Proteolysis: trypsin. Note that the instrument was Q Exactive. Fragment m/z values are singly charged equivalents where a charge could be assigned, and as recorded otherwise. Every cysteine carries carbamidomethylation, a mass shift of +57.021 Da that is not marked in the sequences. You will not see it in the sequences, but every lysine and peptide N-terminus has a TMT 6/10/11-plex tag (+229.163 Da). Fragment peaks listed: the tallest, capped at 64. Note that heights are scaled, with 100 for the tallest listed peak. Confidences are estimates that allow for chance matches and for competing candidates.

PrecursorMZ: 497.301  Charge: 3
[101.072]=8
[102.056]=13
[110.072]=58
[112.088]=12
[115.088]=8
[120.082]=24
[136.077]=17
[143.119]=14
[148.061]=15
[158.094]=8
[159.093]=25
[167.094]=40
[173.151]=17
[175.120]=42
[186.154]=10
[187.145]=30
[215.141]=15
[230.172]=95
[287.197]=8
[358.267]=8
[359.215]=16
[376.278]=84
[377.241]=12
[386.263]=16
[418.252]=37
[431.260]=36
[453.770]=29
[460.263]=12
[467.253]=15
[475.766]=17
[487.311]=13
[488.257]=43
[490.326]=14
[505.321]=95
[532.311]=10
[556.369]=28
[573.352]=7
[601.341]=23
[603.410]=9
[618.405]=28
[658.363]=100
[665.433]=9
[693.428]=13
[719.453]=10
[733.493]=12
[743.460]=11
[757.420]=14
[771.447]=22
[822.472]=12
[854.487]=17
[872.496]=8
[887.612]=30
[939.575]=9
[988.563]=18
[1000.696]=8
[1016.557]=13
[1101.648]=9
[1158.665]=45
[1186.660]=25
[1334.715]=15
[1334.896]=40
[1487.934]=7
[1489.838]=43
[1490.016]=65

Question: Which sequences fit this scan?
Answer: EEIGLTLEK
Confidence: 99%

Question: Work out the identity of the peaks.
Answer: imm E at 102.056, tag ion at 230.172, y1-H2O at 358.267, b1 at 359.215, y1 at 376.278, a2 at 460.263, y2-H2O at 487.311, b2 at 488.257, y2 at 505.321, a3 at 573.352, b3 at 601.341, y3 at 618.405, b4 at 658.363, y4 at 719.453, b5 at 771.447, b6-H2O at 854.487, b6 at 872.496

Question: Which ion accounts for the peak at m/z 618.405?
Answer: The peak at m/z 618.405 belongs to y3, i.e. the last 3 residues (LEK), charge 1+.

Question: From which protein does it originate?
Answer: Chaperonin GroEL (groEL, Q0KDR7), residues 303 to 311.

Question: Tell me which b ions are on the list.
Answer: b1, b2, b3, b4, b5 and b6.

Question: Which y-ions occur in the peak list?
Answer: y1, y2, y3 and y4.